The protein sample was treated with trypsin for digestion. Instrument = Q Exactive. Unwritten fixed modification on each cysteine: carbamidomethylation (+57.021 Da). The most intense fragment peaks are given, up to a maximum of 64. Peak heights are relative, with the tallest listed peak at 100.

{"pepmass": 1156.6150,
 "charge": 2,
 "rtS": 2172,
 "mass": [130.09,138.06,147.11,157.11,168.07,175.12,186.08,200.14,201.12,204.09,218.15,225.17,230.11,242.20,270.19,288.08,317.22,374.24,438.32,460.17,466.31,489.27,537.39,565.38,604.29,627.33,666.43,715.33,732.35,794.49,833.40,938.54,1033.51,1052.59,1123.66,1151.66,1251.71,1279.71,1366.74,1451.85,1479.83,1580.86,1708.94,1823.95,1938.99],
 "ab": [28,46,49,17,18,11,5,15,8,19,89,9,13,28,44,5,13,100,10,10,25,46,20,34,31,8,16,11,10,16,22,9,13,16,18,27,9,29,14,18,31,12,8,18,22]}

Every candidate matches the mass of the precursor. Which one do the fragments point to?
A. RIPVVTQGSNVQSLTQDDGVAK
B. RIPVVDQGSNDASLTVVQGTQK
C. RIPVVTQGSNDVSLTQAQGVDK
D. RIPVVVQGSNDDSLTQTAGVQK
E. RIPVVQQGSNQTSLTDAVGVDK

A

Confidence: secure
Ion assignments: 147.11 (y1), 218.15 (y2), 317.22 (y3), 374.24 (y4), 489.27 (y5), 604.29 (y6), 732.35 (y7), 833.40 (y8), 1033.51 (y10), 270.19 (b2), 466.31 (b4), 565.38 (b5), 666.43 (b6), 794.49 (b7), 938.54 (b9), 1052.59 (b10), 1151.66 (b11), 1279.71 (b12), 1366.74 (b13), 1479.83 (b14), 1580.86 (b15), 1708.94 (b16), 1823.95 (b17), 1938.99 (b18), 130.09 (y1-NH3), 200.14 (y2-H2O), 201.12 (y2-NH3), 715.33 (y7-NH3), 242.20 (a2), 438.32 (a4), 537.39 (a5), 1123.66 (a11), 1251.71 (a12), 230.11 (internal TQ), 288.08 (internal DDG), 460.17 (internal TQDD)